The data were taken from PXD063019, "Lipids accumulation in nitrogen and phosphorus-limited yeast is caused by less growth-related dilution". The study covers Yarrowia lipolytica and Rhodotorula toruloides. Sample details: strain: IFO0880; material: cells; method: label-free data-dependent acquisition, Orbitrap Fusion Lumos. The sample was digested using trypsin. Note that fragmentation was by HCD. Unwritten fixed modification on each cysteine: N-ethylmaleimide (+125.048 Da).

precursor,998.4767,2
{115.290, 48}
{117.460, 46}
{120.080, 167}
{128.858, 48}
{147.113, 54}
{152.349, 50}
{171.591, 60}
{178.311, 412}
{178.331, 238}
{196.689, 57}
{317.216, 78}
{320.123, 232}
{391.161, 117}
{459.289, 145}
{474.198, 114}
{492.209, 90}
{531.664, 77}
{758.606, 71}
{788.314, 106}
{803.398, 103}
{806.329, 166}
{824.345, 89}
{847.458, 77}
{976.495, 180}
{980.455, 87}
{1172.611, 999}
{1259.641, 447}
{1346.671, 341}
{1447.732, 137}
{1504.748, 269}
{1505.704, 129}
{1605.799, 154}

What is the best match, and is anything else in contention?
DGFATGTSSPVETDTAAAAVK
Match probability: 0.99

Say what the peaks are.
{"120.080": "imm F", "147.113": "y(1)+", "317.216": "y(3)+", "320.123": "b(3)+", "391.161": "b(4)+", "459.289": "y(5)+", "474.198": "b(5)-H2O+", "492.209": "b(5)+", "803.398": "y(17)++", "806.329": "b(9)-H2O+", "824.345": "b(9)+", "847.458": "y(9)+", "976.495": "y(10)+", "1172.611": "y(12)+", "1259.641": "y(13)+", "1346.671": "y(14)+", "1447.732": "y(15)+", "1504.748": "y(16)+", "1605.799": "y(17)+"}

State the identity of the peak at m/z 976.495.
m/z 976.495, ion y(10)+, the last 10 residues (ETDTAAAAVK), charge 1+.

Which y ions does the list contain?
y1, y3, y5, y9, y10, y12, y13, y14, y15, y16 and y17.

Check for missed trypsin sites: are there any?
No missed sites.

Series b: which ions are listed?
b3, b4, b5 and b9.